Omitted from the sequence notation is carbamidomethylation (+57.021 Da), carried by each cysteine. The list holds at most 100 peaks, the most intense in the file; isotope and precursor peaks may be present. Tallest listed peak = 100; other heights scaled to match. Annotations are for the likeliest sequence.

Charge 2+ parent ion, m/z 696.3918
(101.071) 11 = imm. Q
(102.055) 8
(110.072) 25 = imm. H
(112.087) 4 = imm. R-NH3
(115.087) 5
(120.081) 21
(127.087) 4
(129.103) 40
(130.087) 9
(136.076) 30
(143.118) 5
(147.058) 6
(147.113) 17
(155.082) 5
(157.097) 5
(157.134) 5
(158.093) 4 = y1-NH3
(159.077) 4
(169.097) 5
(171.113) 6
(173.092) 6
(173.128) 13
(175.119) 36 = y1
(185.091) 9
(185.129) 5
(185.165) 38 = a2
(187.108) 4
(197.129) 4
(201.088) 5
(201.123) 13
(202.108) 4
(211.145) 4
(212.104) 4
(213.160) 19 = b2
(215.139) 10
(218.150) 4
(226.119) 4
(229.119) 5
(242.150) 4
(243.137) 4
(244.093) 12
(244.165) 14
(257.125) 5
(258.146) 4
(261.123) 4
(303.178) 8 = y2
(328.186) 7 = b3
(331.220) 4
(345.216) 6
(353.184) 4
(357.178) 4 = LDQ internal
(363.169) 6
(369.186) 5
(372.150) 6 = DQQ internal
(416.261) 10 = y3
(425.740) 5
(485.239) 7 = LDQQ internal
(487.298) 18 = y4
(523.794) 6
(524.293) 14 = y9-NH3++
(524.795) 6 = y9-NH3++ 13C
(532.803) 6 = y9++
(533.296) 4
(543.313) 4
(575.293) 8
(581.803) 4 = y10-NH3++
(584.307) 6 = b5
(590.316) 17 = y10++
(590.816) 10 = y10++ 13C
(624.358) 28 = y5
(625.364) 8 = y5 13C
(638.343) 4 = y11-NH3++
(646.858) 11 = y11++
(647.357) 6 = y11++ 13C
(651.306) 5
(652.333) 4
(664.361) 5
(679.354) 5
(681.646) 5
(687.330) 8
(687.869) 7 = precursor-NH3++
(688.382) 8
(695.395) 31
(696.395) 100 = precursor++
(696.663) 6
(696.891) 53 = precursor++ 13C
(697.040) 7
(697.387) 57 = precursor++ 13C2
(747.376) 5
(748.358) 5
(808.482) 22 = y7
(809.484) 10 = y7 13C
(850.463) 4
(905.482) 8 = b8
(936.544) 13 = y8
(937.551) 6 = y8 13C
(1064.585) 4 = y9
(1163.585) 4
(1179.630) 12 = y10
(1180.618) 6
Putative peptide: VLDQQLAHALQR
How sure: high
Not ruled out: none close
Modified residues: none | Formula: C60H102N20O18 | Share of listed intensity explained: 56% | Bonds covered: 10 of 11

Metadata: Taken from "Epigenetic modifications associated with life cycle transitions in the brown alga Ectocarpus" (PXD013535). Organism of origin: Ectocarpus siliculosus. Sample conditions: strain: Ec32; material: histones from isolated nuclei; extract: acid-extracted histones, SDS-PAGE gel band, protease digest. The proteins were cleaved with trypsin. Fragmentation by HCD; spectra measured on Q Exactive HF-X.